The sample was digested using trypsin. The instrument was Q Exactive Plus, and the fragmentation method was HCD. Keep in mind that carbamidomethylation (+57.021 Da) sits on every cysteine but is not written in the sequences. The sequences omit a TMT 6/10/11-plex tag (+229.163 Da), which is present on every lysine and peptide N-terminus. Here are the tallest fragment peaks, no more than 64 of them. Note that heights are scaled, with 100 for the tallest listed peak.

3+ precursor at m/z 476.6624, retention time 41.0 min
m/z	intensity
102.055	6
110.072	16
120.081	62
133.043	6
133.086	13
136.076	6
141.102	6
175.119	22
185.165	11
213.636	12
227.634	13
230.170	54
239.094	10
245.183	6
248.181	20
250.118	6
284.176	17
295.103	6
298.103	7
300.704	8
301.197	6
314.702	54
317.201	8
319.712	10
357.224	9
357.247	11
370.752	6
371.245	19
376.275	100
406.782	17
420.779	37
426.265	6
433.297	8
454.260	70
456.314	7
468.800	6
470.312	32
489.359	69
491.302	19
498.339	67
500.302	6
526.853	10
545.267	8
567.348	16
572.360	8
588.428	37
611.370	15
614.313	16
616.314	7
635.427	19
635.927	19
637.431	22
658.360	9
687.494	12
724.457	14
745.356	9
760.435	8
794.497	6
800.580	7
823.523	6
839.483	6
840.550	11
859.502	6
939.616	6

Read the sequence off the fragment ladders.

Neutral precursor mass: 1426.965 Da, from m/z 476.6624 at charge 3+.

y series, read from the C-terminus, starting from water plus a proton (19.018):
y1 376.275: +357.257 = K(+229.16)
y2 489.359: +113.084 = L/I
y3 588.428: +99.069 = V
y4 687.494: +99.066 = V
y5 800.580: +113.086 = L/I
From the final y ion to the whole peptide (MH+): 627.39 = an unresolved gap

Here is the b series, read from the N-terminus and starting from a proton (1.007):
b(n) 840.550: +839.543 = an unresolved gap
b(n) 939.616: +99.066 = V
MH+ less water exceeds the last b ion by 470.35, corresponding to possibly K(+229.16) + L/I

These steps get as far as (627.39 Da)LVVLK, leaving the gaps open. L = Leu or Ile.

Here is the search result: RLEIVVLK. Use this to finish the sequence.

Gap 627.39 -> (+229.16)-RLE (627.391)
Total: 1426.964 Da calculated, 1426.965 Da from the precursor.

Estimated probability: 99%
Ion assignments: imm. E (102.055), intact tag (230.170), y2^2+ (245.183), b3^2+ (314.702), b4^2+ (371.245), y1 (376.275), b5^2+ (420.779), y6-H2O^2+ (456.314), b6^2+ (470.312), y2 (489.359), b7^2+ (526.853), y3 (588.428), b3-NH3 (611.370), y4 (687.494), b4-NH3 (724.457), y5 (800.580), b5-NH3 (823.523), b5 (840.550), b6 (939.616)